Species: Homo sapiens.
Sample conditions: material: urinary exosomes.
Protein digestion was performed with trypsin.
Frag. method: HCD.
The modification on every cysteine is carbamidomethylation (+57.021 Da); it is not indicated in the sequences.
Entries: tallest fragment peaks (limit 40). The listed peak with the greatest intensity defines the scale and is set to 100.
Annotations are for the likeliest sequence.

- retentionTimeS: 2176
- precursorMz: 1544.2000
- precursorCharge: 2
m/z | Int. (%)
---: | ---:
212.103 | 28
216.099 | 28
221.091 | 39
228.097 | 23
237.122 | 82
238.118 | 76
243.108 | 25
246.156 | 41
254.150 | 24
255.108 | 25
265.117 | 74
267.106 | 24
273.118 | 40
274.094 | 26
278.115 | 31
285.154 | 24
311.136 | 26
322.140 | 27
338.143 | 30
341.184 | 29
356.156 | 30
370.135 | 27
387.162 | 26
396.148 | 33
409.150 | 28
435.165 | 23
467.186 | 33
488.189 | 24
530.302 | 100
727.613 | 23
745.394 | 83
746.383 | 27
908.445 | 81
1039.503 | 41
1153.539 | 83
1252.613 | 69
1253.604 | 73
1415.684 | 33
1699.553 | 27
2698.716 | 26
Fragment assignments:
* 243.108 = int. GQG
* 246.156 = y2
* 255.108 = int. QGS-H2O
* 273.118 = int. QGS
* 285.154 = int. GNI
* 322.140 = int. TYG
* 387.162 = int. NTGN
* 530.302 = y5
* 745.394 = y7
* 908.445 = y8
* 1039.503 = y9
* 1153.539 = y10
* 1252.613 = y11
* 1415.684 = y12
Candidate sequences: {"ITYGQGSGTAVYNNNMYVNMYNTGNIAR picked at isotope +1": "speculative", "ITYGQGSGTAVYN(deam)NNMYVNMYNTGNIAR": "speculative", "ITYGQGSGTAVYNNN(deam)MYVNMYNTGNIAR": "speculative", "ITYGQ(deam)GSGTAVYNNNMYVNMYNTGNIAR": "speculative"}
Precursor neutral mass: 3086.385 Da (M+1 peak)